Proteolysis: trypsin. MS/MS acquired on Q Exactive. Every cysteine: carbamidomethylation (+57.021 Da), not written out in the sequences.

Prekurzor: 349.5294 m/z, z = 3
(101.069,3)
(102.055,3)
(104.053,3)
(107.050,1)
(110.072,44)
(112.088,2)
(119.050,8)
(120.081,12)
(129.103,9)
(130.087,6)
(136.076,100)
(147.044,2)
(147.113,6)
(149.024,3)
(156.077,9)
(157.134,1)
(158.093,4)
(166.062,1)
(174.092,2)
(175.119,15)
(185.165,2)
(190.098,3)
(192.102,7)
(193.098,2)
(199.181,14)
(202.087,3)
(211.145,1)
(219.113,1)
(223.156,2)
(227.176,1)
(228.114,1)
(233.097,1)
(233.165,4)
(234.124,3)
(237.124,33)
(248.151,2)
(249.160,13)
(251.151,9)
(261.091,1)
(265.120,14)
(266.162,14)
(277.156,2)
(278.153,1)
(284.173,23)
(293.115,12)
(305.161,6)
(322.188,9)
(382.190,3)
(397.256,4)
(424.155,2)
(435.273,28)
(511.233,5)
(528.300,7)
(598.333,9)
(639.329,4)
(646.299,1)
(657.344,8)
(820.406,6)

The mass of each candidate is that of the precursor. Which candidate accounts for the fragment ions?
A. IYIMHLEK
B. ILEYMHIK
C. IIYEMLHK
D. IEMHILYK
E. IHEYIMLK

C, IIYEMLHK. Ion types: b and y; matched: 3 for A, 5 for B, 7 for C, 2 for D and 2 for E.

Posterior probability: 99%
Identified fragments: 147.113 y1+, 284.173 y2+, 397.256 y3+, 528.300 y4+, 657.344 y5+, 820.406 y6+, 227.176 b2+, 129.103 y1-H2O+, 130.087 y1-NH3+, 266.162 y2-H2O+, 639.329 y5-H2O+, 199.181 a2+, 223.156 int. LH-CO, 233.097 int. EM-CO, 249.160 int. IY-CO, 251.151 int. LH, 261.091 int. EM, 265.120 int. YE-CO, 277.156 int. IY, 293.115 int. YE, 382.190 int. MLH, 424.155 int. YEM, 511.233 int. EMLH, 102.055 imm E, 104.053 imm M, 110.072 imm H, 136.076 imm Y